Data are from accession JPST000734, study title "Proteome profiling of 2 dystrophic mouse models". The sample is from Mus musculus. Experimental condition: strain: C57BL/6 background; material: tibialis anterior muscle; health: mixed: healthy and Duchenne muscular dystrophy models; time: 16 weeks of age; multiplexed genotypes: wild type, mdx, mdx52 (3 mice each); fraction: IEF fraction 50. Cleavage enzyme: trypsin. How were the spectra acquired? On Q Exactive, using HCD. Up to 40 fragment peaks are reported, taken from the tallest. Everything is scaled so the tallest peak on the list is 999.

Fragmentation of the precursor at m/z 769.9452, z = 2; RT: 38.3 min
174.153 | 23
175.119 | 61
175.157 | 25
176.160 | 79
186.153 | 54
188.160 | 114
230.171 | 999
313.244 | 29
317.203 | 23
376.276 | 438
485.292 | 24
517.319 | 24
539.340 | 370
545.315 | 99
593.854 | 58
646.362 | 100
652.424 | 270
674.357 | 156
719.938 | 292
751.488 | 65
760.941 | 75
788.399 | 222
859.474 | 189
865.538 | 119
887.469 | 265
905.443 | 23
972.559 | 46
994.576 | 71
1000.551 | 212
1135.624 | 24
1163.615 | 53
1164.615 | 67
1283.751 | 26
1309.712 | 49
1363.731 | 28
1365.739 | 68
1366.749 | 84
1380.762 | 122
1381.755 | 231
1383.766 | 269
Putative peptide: (+229.16)-SK(+100.02)ENVLYK(+229.16) 0.90
Elemental formula: C64[13C]8H117N13[15N]2O21
Theoretical neutral mass: 1537.8758 Da
Precursor mass error: +0.1 ppm
Matched intensity: 70%
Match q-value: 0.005
From protein: 26S proteasome regulatory subunit 4 (Psmc1, P62192)
Protein positions: 422-429
Identified fragments:
376.276,y1+
539.340,y2+
652.424,y3+
751.488,y4+
865.538,y5+
994.576,y6+
317.203,b1+
545.315,b2+
674.357,b3+
788.399,b4+
887.469,b5+
1000.551,b6+
1163.615,b7+
517.319,a2+
646.362,a3+
859.474,a5+
972.559,a6+
1135.624,a7+
760.941,precursor-H2O++
230.171,intact tag
1164.615,b7+ iso1